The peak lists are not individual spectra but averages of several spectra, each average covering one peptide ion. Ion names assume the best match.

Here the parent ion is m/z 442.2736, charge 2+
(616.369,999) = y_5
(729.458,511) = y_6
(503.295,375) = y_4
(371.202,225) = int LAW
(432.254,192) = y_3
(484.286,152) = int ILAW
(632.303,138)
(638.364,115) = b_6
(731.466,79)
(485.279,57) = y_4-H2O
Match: GPILAWVK 0.99
Chemical formula: C44H70N10O9
Share of listed intensity explained: 92%
Backbone bonds with an ion: 5 of 7

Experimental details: Origin (species): Zea mays. Note that fragmentation was by CID.